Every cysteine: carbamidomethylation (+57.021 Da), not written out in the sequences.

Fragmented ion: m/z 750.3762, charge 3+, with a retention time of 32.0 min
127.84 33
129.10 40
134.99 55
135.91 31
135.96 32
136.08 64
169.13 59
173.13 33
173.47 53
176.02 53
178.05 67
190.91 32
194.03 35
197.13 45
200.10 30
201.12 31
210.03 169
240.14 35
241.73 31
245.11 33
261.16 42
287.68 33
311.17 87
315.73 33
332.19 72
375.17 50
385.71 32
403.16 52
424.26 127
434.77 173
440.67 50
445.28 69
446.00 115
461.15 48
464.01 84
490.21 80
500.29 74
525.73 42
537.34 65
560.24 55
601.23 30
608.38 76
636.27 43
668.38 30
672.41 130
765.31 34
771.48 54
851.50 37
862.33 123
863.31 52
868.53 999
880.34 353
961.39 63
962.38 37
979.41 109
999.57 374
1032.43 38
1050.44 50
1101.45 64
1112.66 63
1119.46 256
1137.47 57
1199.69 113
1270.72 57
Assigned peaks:
- y(2) +NK, 261.16
- y(3) +A, 332.19
- y(4) +L, 445.28
- y(6) +NL, 672.41
- y(7) +V, 771.48
- y(8) +P, 868.53
- y(8)(2+), 434.77
- y(9) +M, 999.57
- y(9)(2+), 500.29
- y(10) +I, 1112.66
- y(11) +S, 1199.69
- y(12) +A, 1270.72
- b(2) +QA, 200.10
- b(6), 636.27
- b(7) +E, 765.31
- b(8) +D, 880.34
- b(9) +V, 979.41
- b(10) +A, 1050.44
- b(11) +S, 1137.47
- y(1)-18, 129.10
- y(8)-17, 851.50
- b(4)-17, 403.16
- b(8)-18, 862.33
- b(8)-17, 863.31
- b(9)-18, 961.39
- b(9)-17, 962.38
- b(10)-18, 1032.43
- b(11)-18, 1119.46
- internal PV-28, 169.13
- internal SI-28, 173.13
- internal PV, 197.13
- internal SI, 201.12
- internal PVN, 311.17
- internal PVNL, 424.26
- internal SEED, 461.15
- internal PVNLL, 537.34
- internal PVNLLA, 608.38
- Imm-Y, 136.08
Possible peptides:
  QAGYSEEDVASIMPVNLLANK - secure
Molecular formula: C97H157N25O34S
Mass error: +1.0 ppm
Backbone bonds with an ion: 14 of 20
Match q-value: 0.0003
Residues whose order the peaks leave open: Q1-A2, G3-E6, N16-L17, N20-K21

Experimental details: Origin (species): Candidatus Kuenenia stuttgartensis. Recorded for this sample: run type: fraction series; strain: CSTR1; material: cell extract; extract: size exclusion fraction F3 (0.5 mL); fraction: F3. The sample was digested using trypsin. Fragmentation by HCD; spectra measured on Orbitrap Fusion.